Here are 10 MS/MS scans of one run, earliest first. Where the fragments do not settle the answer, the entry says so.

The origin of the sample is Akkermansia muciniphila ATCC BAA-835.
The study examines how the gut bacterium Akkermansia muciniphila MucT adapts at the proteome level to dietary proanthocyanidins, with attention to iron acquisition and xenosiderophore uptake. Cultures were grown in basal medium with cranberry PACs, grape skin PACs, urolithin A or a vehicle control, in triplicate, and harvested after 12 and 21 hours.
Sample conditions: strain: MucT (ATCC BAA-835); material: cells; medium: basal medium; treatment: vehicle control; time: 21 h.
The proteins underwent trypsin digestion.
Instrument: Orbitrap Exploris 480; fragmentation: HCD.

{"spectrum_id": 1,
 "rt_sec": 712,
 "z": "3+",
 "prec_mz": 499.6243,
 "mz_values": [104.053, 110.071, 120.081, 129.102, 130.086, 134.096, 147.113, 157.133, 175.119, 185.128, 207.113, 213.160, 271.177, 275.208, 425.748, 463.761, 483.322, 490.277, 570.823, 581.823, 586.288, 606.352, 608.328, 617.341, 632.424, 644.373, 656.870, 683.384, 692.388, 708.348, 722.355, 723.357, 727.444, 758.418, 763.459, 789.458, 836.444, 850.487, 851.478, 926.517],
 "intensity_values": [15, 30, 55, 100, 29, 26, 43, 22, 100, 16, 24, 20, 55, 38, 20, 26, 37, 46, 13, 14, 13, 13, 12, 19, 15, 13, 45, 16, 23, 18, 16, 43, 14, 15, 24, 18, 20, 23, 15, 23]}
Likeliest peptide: LATATIHNTTAVKR
Posterior probability: 99%
Mods: none
Precursor error: +2.7 ppm
Protein: Large ribosomal subunit protein bL17 (rplQ, B2UL54)
Observed mass: 1495.851 Da
Fragment matches:
* 110.07 = imm(H)
* 157.13 = a2
* 175.12 = y1
* 185.13 = b2
* 463.76 = y8++
* 570.82 = y10++
* 606.35 = y11++
* 656.87 = y12++
* 683.38 = y13-H2O++
* 692.39 = y13++
* 789.46 = y7
* 926.52 = y8

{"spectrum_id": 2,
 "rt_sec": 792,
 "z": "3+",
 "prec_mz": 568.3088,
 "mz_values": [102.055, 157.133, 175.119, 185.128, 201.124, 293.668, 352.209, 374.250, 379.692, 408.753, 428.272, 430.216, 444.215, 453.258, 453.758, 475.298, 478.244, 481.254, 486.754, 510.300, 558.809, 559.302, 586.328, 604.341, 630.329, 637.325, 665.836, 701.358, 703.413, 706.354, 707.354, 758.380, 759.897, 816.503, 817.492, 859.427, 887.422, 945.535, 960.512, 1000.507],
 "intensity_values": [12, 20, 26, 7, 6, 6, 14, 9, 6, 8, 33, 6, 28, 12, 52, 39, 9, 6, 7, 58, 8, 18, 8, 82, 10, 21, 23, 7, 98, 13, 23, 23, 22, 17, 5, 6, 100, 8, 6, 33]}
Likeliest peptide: AIDRSSQEIVETAKR
Posterior probability: 99%
Mods: none
Precursor error: +2.1 ppm
Protein: Small ribosomal subunit protein uS10 (rpsJ, B2UMU1)
Observed mass: 1701.905 Da
Fragment matches:
* 102.06 = imm(E)
* 157.13 = a2
* 175.12 = y1
* 185.13 = b2
* 293.67 = y5-H2O++
* 352.21 = y6++
* 374.25 = y3
* 379.69 = b7++
* 408.75 = y7++
* 444.22 = b8++
* 475.30 = y4
* 586.33 = y5-H2O
* 604.34 = y5
* 703.41 = y6
* 758.38 = b7
* 759.90 = y13++
* 859.43 = a8
* 887.42 = b8
* 945.54 = y8
* 1000.51 = b9

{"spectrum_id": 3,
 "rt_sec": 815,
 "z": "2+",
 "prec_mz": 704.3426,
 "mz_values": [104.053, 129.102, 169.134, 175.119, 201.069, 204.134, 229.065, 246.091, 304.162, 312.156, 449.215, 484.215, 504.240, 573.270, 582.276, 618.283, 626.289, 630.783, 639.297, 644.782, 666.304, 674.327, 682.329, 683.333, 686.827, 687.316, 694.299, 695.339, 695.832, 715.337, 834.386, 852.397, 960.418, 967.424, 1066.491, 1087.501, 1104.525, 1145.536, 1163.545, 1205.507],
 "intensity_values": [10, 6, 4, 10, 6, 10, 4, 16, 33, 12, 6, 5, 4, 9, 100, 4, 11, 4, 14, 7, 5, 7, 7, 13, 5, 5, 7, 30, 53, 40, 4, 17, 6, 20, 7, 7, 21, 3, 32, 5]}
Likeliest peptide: RRAFETPMDER
Posterior probability: 90%
Mods: none
Precursor error: -1.3 ppm
Protein: Small ribosomal subunit protein bS21 (rpsU, B2UNE2)
Observed mass: 1406.671 Da
Fragment matches:
* 104.05 = imm(M)
* 175.12 = y1
* 304.16 = y2
* 626.29 = y10++
* 695.34 = p-H2O++
* 695.83 = p-NH3++
* 1087.50 = b9-NH3
* 1104.53 = b9

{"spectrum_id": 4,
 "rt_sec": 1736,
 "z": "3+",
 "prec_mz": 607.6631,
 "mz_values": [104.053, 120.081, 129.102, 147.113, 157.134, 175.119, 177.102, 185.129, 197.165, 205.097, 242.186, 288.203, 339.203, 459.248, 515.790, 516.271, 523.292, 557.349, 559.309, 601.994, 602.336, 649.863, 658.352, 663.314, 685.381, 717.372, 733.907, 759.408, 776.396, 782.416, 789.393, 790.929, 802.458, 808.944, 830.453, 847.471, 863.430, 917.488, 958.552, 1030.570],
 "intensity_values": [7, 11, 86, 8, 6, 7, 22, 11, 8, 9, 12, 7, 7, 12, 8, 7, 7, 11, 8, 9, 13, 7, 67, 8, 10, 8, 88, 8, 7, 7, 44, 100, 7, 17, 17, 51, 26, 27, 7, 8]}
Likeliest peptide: GFVERQLKSLQEQMK
Posterior probability: 99%
Mods: none
Precursor error: +3.3 ppm
Protein: Outer membrane chaperone Skp (OmpH) (Amuc_0405, B2UND1)
Observed mass: 1819.967 Da
Fragment matches:
* 104.05 = imm(M)
* 120.08 = imm(F)
* 129.10 = y1-H2O
* 147.11 = y1
* 177.10 = a2
* 205.10 = b2
* 523.29 = b9++
* 663.31 = y5
* 717.37 = b6
* 759.41 = y12++
* 776.40 = y6
* 802.46 = a7
* 808.94 = y13++
* 830.45 = b7
* 863.43 = y7
* 958.55 = b8

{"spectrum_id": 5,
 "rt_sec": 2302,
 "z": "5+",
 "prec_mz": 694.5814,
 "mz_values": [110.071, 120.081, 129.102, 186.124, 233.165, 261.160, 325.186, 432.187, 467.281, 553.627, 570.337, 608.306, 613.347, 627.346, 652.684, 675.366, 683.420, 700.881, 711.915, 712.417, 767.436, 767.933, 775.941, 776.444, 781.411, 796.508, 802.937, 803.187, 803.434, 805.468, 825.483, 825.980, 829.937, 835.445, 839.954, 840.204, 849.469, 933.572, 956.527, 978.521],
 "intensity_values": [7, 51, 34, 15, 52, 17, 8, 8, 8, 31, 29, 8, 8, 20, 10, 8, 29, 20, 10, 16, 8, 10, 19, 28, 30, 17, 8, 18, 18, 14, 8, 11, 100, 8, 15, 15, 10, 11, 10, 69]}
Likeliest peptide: IFGENKVQEGLGKIPSLPPDTEWHLIGPLQR
Posterior probability: 90%
Mods: none
Precursor error: +4.1 ppm
Protein: Pyridoxal phosphate homeostasis protein (Amuc_1763, B2UMM5)
Observed mass: 3467.871 Da
Fragment matches:
* 110.07 = imm(H)
* 120.08 = imm(F)
* 186.12 = internal GK
* 233.17 = a2
* 261.16 = b2
* 467.28 = y8++
* 553.63 = y14+++
* 570.34 = y5
* 652.68 = y17+++
* 675.37 = y11++
* 683.42 = y6
* 700.88 = b13++
* 781.41 = y13++
* 796.51 = y7
* 829.94 = y14++
* 849.47 = b16++
* 933.57 = y8
* 978.52 = y17++

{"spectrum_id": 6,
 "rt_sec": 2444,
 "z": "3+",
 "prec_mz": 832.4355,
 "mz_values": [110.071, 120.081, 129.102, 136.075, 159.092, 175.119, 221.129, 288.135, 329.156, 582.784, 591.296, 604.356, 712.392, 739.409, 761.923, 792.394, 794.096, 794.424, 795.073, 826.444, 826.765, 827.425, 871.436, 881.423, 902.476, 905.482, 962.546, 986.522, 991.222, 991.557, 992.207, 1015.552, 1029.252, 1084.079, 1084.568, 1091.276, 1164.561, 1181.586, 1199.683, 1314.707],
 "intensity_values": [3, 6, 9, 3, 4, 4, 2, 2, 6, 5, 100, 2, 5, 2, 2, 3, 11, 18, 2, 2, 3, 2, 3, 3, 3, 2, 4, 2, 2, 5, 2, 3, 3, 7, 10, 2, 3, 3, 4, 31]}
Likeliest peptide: DGRPVTLYILADPWGSPYRYR
Posterior probability: 90%
Mods: none
Precursor error: +3.6 ppm
Protein: Prepilin-type N-terminal cleavage/methylation domain-containing protein (Amuc_1583, B2ULL6)
Observed mass: 2494.285 Da
Fragment matches:
* 136.08 = imm(Y)
* 159.09 = imm(W)
* 175.12 = y1
* 329.16 = b3
* 582.78 = y9-NH3++
* 591.30 = y9++
* 739.41 = b7
* 794.10 = y20+++
* 794.42 = y20+++ 13C
* 826.44 = p-H2O+++
* 826.77 = p-NH3+++
* 871.44 = b16++
* 881.42 = y7-NH3
* 902.48 = b8
* 1015.55 = b9
* 1084.08 = y18++
* 1164.56 = y9-NH3
* 1181.59 = y9
* 1199.68 = b11
* 1314.71 = b12

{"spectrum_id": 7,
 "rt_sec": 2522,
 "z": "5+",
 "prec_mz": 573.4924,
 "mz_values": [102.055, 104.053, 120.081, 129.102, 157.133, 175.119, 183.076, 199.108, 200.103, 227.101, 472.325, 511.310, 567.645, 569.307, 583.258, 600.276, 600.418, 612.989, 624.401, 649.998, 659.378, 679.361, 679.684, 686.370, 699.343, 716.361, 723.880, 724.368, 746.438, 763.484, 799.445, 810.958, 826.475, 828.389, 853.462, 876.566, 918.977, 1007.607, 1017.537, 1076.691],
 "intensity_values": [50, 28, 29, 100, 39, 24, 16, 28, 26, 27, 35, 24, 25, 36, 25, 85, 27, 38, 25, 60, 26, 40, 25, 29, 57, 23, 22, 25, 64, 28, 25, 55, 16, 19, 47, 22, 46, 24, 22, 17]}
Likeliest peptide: KGQGDNVEAQMSDFTKSLTAMLAKHR
Posterior probability: 90%
Mods: none
Precursor error: +4.9 ppm
Protein: beta-N-acetylhexosaminidase (Amuc_1032, B2UQX3)
Observed mass: 2862.426 Da
Fragment matches:
* 102.06 = imm(E)
* 104.05 = imm(M)
* 120.08 = imm(F)
* 175.12 = y1
* 511.31 = y4
* 569.31 = y15+++
* 583.26 = b6-NH3
* 600.28 = b6
* 612.99 = y16+++
* 624.40 = y5
* 679.36 = y18+++
* 699.34 = b7
* 826.48 = y7
* 828.39 = b8
* 853.46 = y15++
* 918.98 = y16++

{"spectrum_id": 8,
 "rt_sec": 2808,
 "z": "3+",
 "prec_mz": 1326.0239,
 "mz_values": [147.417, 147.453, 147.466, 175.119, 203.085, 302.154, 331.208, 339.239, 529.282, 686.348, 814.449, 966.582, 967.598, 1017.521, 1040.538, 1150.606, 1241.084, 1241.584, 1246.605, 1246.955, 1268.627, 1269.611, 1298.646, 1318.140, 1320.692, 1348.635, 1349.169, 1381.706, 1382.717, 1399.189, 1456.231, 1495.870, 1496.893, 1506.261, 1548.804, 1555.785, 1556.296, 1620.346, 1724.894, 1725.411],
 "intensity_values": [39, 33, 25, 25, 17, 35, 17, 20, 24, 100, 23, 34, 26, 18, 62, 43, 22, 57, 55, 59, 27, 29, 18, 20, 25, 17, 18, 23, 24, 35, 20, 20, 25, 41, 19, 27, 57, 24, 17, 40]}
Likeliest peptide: MAVLNPLKVTITTLPENAEEMAEVLNNPEKPEEGVR
Posterior probability: 90%
Mods: none
Precursor error: +4.2 ppm
Protein: Glutamine--tRNA ligase (glnS, B2UNE7)
Observed mass: 3975.050 Da
Fragment matches:
* 175.12 = y1
* 203.09 = b2
* 302.15 = b3
* 331.21 = y3
* 339.24 = internal PLK
* 529.28 = b5
* 686.35 = y6
* 814.45 = y7
* 966.58 = b9
* 1040.54 = y9
* 1241.08 = y22++
* 1241.58 = y22++ 13C
* 1268.63 = y11
* 1381.71 = y12
* 1382.72 = y12 13C

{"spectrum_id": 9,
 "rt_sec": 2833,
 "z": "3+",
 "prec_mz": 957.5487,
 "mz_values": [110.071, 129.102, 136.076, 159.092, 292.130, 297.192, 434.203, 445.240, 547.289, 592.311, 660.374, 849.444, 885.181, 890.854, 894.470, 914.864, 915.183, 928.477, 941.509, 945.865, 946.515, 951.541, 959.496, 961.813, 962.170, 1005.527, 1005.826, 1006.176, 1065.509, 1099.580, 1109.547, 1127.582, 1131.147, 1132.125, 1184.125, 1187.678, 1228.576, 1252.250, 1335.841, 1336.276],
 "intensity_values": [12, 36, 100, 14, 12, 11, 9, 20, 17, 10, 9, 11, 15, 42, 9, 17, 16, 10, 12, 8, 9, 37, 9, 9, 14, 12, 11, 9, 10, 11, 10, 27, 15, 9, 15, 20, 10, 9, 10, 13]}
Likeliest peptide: EAPAKLSLWQRFLGLFGIRPSKNNK
Posterior probability: 60%
Observed mass: 2869.624 Da
Fragment matches:
* 129.10 = y1-H2O
* 159.09 = imm(W)
* 890.85 = y23+++
* 951.54 = p-H2O+++
* 1131.15 = y19++
* 1132.13 = b20-H2O++
* 1187.68 = y20++

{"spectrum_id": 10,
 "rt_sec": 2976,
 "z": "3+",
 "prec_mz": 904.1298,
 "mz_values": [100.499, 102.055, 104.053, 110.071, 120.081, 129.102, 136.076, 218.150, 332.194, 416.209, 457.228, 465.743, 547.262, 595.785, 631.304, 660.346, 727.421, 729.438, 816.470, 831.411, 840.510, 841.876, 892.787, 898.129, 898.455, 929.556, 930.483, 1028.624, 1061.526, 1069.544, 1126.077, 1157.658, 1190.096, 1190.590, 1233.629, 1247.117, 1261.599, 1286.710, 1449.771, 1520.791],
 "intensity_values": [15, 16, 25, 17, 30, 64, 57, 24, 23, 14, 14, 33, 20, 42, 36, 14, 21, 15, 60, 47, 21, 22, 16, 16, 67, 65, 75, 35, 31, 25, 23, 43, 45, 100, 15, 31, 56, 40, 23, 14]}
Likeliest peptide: FRQDLGNVMEAYEEVLSRLQNKA
Posterior probability: 99%
Mods: none
Precursor error: +4.8 ppm
Protein: Phosphoribosylaminoimidazole-succinocarboxamide synthase (purC, B2UP00)
Observed mass: 2709.368 Da
Fragment matches:
* 102.06 = imm(E)
* 104.05 = imm(M)
* 120.08 = imm(F)
* 136.08 = imm(Y)
* 218.15 = y2
* 332.19 = y3
* 416.21 = b7++
* 457.23 = b8-NH3++
* 465.74 = b8++
* 547.26 = b4
* 595.79 = b10++
* 631.30 = b11++
* 660.35 = b5
* 729.44 = y6
* 816.47 = y7
* 831.41 = b7
* 841.88 = b14++
* 898.13 = p-H2O+++
* 898.46 = p-NH3+++
* 929.56 = y8
* 930.48 = b8
* 1028.62 = y9
* 1061.53 = b9
* 1157.66 = y10
* 1190.10 = b20++
* 1190.59 = b20++ 13C
* 1247.12 = b21++
* 1261.60 = b11
* 1286.71 = y11
* 1449.77 = y12
* 1520.79 = y13